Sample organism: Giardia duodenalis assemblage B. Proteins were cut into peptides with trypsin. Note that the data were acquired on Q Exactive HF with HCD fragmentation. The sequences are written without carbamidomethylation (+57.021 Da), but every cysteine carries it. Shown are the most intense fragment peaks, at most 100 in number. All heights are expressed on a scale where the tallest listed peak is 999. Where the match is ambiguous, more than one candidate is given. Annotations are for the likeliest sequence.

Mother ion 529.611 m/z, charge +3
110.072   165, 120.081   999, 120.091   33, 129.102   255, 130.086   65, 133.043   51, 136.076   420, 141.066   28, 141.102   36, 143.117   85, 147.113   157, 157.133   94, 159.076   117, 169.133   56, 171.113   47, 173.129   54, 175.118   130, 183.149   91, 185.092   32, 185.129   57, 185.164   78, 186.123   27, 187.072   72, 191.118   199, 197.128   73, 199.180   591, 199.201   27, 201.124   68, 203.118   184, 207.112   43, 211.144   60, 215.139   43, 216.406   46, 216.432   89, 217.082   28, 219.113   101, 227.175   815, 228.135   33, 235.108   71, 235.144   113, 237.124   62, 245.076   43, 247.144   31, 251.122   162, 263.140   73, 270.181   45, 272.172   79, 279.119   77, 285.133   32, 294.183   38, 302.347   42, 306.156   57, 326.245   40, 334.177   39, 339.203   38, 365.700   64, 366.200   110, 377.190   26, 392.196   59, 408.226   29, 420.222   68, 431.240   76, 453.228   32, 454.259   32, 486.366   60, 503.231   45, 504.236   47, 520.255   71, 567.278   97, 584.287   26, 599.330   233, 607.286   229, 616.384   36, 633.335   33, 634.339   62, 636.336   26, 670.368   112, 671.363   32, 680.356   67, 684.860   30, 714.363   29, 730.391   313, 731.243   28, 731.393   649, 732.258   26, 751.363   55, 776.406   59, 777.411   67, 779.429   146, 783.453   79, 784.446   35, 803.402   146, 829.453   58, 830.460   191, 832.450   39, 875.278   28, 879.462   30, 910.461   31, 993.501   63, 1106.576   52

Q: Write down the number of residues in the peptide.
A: Residue count: 13.

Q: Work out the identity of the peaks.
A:
y_1 +K	147.113
y_2 +F	294.183
y_3 +N	408.226
y_5 +VE	636.336
y_6 +D	751.363
y_7 +K	879.462
y_8 +N	993.501
y_9 +I	1106.576
y_11 2+ +YV	684.860
b_2 +FA	219.113
y_1-H2O	129.102
y_1-NH3	130.086
a_2	191.118
int(AYV)	334.177
F immonium	120.081
Y immonium	136.076

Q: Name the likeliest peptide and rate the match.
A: {"FAYVINKDVENFK": "99%"}

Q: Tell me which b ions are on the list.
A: b2.